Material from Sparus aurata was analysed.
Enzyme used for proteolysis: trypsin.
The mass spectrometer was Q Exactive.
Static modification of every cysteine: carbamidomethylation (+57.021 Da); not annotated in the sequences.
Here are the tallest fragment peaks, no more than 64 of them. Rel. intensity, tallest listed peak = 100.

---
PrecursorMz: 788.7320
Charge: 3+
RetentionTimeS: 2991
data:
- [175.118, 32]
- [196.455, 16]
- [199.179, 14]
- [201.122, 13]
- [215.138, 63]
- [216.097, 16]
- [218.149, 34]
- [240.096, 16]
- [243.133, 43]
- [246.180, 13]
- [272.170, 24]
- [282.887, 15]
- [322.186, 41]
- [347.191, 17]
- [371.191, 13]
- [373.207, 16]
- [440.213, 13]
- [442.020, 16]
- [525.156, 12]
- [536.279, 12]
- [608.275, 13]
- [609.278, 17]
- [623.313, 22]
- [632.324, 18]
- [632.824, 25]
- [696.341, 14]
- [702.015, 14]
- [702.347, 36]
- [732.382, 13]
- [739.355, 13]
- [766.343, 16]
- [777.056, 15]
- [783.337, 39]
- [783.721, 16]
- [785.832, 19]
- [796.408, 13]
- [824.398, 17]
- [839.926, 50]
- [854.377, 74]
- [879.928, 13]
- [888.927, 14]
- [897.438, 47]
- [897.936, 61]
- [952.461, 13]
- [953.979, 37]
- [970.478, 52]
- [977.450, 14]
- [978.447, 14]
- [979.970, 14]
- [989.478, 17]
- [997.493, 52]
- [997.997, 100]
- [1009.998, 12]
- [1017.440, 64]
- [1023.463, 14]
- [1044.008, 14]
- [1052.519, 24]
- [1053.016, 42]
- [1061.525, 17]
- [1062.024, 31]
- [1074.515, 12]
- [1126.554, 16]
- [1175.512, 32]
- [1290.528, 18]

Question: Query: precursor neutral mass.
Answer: 2363.174 Da, which is the difference m/z − 1.00728 multiplied by 3.

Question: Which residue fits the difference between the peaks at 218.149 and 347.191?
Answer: Delta = 129.042; match: glutamate (E) (residue mass 129.043).

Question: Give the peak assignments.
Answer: 201.122 y2-NH3; 215.138 a2; 218.149 y2; 243.133 b2; 347.191 y3; 371.191 b3; 440.213 b4-H2O; 623.313 y11-H2O^2; 632.324 y11^2; 632.824 y11^2 isotope; 732.382 y13^2; 796.408 y14^2; 839.926 y15^2; 888.927 y16-NH3^2; 897.438 y16^2; 897.936 y16^2 isotope; 952.461 y9-H2O; 953.979 y17^2; 970.478 y9; 997.493 y18^2; 997.997 y18^2 isotope; 1052.519 y19-H2O^2; 1053.016 y19-NH3^2; 1061.525 y19^2; 1062.024 y19^2 isotope

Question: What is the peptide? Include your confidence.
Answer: {"LEQSLDSQSLHRPPNSLDEAK": "near certain, 99%"}

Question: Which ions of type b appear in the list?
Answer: b2 and b3.

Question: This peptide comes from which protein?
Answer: Apoptotic protease-activating factor 1 (APAF1, A0A671VQ00), residues 208 to 228.

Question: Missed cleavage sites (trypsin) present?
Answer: No missed sites.